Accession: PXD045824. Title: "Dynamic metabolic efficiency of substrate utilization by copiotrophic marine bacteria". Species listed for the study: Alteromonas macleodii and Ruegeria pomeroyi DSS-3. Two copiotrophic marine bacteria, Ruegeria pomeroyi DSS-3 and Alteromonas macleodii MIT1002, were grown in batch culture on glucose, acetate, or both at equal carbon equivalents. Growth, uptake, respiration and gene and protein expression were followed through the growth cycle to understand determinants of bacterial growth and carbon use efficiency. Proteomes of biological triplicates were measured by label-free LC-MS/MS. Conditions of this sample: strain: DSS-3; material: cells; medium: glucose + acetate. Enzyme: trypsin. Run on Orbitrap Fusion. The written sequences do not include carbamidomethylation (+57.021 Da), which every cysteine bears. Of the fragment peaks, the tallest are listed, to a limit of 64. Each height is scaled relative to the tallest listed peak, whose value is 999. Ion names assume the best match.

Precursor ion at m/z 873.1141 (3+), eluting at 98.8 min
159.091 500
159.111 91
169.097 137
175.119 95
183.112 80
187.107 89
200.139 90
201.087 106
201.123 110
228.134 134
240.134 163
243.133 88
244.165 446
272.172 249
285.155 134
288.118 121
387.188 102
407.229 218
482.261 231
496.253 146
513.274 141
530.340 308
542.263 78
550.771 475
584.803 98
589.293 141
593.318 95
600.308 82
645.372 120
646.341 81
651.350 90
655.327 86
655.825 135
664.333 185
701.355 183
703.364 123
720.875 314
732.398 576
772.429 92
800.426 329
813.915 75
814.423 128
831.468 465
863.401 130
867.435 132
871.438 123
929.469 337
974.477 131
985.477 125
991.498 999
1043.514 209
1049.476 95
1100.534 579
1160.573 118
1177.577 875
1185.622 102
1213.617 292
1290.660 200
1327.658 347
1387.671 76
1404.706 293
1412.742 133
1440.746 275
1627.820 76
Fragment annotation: 530.340 y4, 645.372 y5, 732.398 y6, 831.468 y7, 991.498 y8, 496.253 y8++, 1177.577 y9, 589.293 y9++, 1290.660 y10, 1404.706 y11, 513.274 b4, 600.308 b5, 701.355 b6, 800.426 b7, 929.469 b8, 1043.514 b9, 1100.534 b10, 550.771 b10++, 1213.617 b11, 1327.658 b12, 664.333 b12++, 1440.746 b13, 720.875 b13++, 813.915 b14++, 200.139 y3-NH3++, 407.229 y7-H2O++, 974.477 y8-NH3, 1387.671 y11-NH3, 542.263 b10-NH3++, 655.327 b12-H2O++, 655.825 b12-NH3++, 772.429 a7, 1185.622 a11, 1412.742 a13, 867.435 precursor-NH3+++, 183.112 int TV-H2O, 201.123 int TV, 228.134 int LN, 285.155 int NGL, 159.091 imm(W), 814.423 b14++ isotope
Top candidate: IRQDSTVENGLNLWCVSDNLRK
Estimated confidence: highly likely, 90%
Modified residues: only the fixed ones
Elemental formula: C110H181N35O37S
Monoisotopic mass: 2616.3078 Da
Matched intensity: 77%
Bond coverage: 15 of 21
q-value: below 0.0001
Source protein: Aspartate-semialdehyde dehydrogenase (asd, Q5LM52)
Residues: 298-319
Protein's organism: Ruegeria pomeroyi
Observed mass: 2616.320 Da
Stretches of unproven order: I1-D4, N19-K22
Probable co-eluting peptide: VSAELEGKEVDDEDLNGYLMYPK, charge 3, m/z 872.08; its peaks: 187.107 b2, 244.165 y2, 387.188 b4, 651.350 y5, 871.438 y7, 985.477 y8